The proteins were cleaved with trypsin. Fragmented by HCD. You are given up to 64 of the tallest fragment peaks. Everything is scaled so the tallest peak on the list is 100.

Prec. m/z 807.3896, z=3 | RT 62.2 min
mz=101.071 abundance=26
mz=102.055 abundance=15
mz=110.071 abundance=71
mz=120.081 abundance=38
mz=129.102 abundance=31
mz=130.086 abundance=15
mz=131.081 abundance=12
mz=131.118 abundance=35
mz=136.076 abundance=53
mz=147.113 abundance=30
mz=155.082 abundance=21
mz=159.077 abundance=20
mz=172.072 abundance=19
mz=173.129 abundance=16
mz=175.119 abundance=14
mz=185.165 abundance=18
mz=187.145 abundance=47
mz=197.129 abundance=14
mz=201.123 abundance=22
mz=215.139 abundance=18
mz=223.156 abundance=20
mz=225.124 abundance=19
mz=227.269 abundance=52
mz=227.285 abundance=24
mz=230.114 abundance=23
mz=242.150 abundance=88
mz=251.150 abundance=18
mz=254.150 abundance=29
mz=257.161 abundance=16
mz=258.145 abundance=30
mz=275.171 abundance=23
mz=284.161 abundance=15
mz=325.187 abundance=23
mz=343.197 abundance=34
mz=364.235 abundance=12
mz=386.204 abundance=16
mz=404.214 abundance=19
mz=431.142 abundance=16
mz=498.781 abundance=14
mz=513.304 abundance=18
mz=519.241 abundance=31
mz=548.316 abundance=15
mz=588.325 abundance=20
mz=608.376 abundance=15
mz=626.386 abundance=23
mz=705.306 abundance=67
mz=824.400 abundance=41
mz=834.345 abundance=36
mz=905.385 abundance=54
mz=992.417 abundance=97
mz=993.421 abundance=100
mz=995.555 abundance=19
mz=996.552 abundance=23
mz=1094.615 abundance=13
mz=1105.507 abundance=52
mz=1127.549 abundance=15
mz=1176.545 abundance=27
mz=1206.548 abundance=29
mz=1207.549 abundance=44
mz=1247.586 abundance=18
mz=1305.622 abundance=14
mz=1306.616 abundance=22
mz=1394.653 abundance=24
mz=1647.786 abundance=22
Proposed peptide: GNATQTSIPGVFAAGDVMDHIYR 0.90
PTMs: none
Formula: C105H162N30O34S
Error: -5.0 ppm
Explained intensity: 24%
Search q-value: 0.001
Neutral mass: 2419.147 Da
Peptide ends: one end was not made by the enzyme
Residues whose order the peaks leave open: G1-N2, A3-I8, P9-V11, G15-D19, H20-Y22
Ions assigned:
y1+: 175.119
y4+: 588.325
y9+: 1105.507
y10+: 1176.545
y11+: 1247.586
y12+: 1394.653
y15+: 1647.786
y15++: 824.400
b2+: 172.072
int(PGV): 254.150
Imm-Q: 101.071
Imm-H: 110.071
Imm-F: 120.081
Imm-Y: 136.076